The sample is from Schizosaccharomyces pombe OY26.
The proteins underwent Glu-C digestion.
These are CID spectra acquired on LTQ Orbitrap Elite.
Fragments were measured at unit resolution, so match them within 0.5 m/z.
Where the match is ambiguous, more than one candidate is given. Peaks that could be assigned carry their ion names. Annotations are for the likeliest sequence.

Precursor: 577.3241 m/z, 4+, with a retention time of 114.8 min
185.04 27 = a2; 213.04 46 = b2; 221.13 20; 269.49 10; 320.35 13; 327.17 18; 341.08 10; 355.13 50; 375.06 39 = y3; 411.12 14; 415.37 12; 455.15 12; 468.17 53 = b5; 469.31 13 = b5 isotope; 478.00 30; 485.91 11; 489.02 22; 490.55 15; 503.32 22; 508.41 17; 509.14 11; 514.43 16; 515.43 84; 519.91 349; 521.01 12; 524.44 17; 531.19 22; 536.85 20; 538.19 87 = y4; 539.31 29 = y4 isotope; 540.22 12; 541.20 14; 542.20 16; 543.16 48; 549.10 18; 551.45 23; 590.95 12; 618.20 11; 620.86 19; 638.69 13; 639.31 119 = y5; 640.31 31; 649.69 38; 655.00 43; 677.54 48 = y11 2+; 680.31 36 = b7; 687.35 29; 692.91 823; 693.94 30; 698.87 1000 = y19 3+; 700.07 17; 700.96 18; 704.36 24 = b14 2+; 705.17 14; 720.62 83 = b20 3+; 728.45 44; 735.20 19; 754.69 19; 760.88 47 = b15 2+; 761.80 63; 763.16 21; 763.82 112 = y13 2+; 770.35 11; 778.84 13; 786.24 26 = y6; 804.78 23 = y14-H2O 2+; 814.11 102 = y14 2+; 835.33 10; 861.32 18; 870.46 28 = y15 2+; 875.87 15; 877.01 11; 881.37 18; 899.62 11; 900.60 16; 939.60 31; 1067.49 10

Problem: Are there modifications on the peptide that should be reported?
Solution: The answer is no.

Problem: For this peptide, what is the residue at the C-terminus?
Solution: E, that is, glutamate.

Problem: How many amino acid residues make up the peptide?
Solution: It contains 21 residues.

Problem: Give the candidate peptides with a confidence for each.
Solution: IVPTGVITGDNVLKLFTYARE
Conf.: very high